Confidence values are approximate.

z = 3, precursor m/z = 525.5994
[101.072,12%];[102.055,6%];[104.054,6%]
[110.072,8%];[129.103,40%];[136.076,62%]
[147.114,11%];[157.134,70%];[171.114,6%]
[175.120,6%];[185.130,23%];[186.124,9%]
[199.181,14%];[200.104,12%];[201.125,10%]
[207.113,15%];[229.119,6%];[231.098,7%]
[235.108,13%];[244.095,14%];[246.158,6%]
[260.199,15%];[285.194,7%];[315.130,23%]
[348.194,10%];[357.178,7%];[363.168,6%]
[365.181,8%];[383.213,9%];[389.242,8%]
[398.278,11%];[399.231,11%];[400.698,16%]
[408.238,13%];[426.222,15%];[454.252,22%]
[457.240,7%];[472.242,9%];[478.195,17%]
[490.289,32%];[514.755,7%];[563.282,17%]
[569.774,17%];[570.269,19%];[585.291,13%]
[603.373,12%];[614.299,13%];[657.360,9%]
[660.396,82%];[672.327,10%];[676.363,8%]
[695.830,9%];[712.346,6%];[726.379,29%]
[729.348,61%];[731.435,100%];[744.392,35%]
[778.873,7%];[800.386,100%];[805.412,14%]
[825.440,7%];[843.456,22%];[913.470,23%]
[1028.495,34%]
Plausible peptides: {"ALYAQDIAGSMAHAR": 0.99}
Formula: C67H107N21O21S
Monoisotopic mass: 1573.7671 Da
Share of listed intensity explained: 55%
Bond coverage: 12 of 14
Protein's organism: Nitratidesulfovibrio vulgaris
Ion assignments: 175.12 is y1, 246.16 is y2, 383.21 is y3, 454.25 is y4, 585.29 is y5, 672.33 is y6, 729.35 is y7, 365.18 is y7(2+), 800.39 is y8, 400.70 is y8(2+), 913.47 is y9, 457.24 is y9(2+), 1028.50 is y10, 514.76 is y10(2+), 614.30 is y12(2+), 695.83 is y13(2+), 185.13 is b2, 348.19 is b3, 569.77 is y11-18(2+), 570.27 is y11-17(2+), 157.13 is a2, 200.10 is int. AQ, 201.13 is int. DI-28, 207.11 is int. YA-28, 229.12 is int. DI, 235.11 is int. YA, 244.10 is int. QD, 315.13 is int. AQD, 357.18 is int. QDI, 363.17 is int. YAQ, 478.20 is int. YAQD, 101.07 is imm(Q), 104.05 is imm(M), 110.07 is imm(H), 136.08 is imm(Y)
Further peaks fit a co-eluting peptide: GKVLGSDSVAGLTEIK, 3+, precursor 525.30. Ions: 147.11 is y1, 186.12 is b2, 260.20 is y2, 285.19 is b3, 389.24 is y3, 398.28 is b4, 490.29 is y4, 603.37 is y5, 657.36 is b7, 660.40 is y6, 731.44 is y7, 744.39 is b8, 843.46 is b9

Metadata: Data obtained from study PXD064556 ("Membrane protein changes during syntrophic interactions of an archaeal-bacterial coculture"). Species in the dataset: Nitratidesulfovibrio vulgaris str. Hildenborough and Methanococcus maripaludis S2. Sample conditions: material: whole cells; medium: CCMA medium, anaerobic, 37 °C; time: stationary phase. Digestion was done with trypsin. For these measurements the instrument was Orbitrap Exploris 480 and fragmentation was done by HCD.